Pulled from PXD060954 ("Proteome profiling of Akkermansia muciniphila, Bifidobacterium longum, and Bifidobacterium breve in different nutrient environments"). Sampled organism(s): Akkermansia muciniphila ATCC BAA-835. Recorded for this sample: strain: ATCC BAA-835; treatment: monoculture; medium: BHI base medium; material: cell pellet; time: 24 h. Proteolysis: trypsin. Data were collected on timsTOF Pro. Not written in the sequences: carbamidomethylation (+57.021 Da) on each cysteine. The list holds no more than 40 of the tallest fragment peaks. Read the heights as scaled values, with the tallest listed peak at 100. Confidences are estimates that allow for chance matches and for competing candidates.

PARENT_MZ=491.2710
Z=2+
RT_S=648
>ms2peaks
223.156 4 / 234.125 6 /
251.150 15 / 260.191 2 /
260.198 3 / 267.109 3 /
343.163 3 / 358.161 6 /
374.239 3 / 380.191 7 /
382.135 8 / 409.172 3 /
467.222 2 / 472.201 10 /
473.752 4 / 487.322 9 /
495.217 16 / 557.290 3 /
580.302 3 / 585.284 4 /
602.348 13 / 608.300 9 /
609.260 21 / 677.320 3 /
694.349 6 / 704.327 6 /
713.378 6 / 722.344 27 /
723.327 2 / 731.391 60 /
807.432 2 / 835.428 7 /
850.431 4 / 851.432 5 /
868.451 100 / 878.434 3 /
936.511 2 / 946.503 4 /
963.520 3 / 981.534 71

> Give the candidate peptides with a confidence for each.
LHEDLNIK (0.99)

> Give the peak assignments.
y2 260.20, y3 374.24, y4 487.32, y5 602.35, y6 731.39, y7 868.45, b2 251.15, b3 380.19, b4 495.22, b5 608.30, b6 722.34, b7 835.43, y6-H2O 713.38, y7-H2O 850.43, b6-H2O 704.33, a2 223.16, a4 467.22, a6 694.35, a7 807.43, parent 981.53, HE internal 267.11, DLN internal 343.16, EDL internal 358.16, HED internal 382.14, EDLN internal 472.20